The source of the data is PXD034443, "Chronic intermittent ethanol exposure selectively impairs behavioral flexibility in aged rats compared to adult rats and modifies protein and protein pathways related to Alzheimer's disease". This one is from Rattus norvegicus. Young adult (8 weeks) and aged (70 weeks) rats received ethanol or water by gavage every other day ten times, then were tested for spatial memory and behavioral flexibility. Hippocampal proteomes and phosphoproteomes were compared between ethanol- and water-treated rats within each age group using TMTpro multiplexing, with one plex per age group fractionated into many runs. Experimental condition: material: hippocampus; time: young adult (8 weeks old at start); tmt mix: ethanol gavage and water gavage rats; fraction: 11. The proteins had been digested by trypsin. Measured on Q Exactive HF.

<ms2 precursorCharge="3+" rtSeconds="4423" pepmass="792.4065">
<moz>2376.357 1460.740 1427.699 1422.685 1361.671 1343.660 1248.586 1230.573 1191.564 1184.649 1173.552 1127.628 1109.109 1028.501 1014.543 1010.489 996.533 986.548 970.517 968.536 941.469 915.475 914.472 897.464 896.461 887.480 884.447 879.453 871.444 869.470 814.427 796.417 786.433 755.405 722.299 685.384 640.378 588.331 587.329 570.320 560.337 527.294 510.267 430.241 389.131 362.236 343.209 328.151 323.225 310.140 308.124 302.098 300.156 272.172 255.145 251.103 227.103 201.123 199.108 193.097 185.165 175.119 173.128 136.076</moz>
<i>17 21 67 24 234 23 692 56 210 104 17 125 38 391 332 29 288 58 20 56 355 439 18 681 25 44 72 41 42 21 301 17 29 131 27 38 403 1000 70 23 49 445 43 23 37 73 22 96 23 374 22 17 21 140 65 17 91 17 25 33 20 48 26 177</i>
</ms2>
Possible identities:
- (tmtpro)-GPEPETVIGYSGEDLPSAPR, 99%
Theoretical neutral mass: 2374.1977 Da
Precursor error: -0.0 ppm
Share of listed intensity explained: 93%
Backbone bonds with an ion: 18 of 19
From protein: Neurofascin (Nfasc, P97685)
Location: 810-829
Protein's organism: Rattus norvegicus
Neutral mass: 2374.198 Da
Order not shown by the fragments: P2-E3
Peak assignments:
- Imm-Y, 136.076
- internal-TV-CO, 173.128
- y1, 175.119
- internal-PE-CO, 199.108
- internal-TV, 201.123
- internal-PE, 227.103
- internal-YS, 251.103
- y2-NH3, 255.145
- y2, 272.172
- internal-GED, 302.098
- internal-GYS, 308.124
- internal-PET-H2O, 310.140
- internal-PET, 328.151
- y3, 343.209
- b1, 362.236
- internal-SGED, 389.131
- y4, 430.241
- y5-NH3, 510.267
- y5, 527.294
- a3, 560.337
- b3-H2O, 570.320
- b3, 588.331
- y6, 640.378
- b4, 685.384
- y7, 755.405
- a5, 786.433
- b5-H2O, 796.417
- b5, 814.427
- y8, 884.447
- a6, 887.480
- b6-H2O, 897.464
- b6, 915.475
- y9, 941.469
- a7, 986.548
- b7-H2O, 996.533
- y10-H2O, 1010.489
- b7, 1014.543
- y10, 1028.501
- b8, 1127.628
- y11-H2O, 1173.552
- b9, 1184.649
- y11, 1191.564
- y12-H2O, 1230.573
- y12, 1248.586
- y13-H2O, 1343.660
- y13, 1361.671
- y14, 1460.740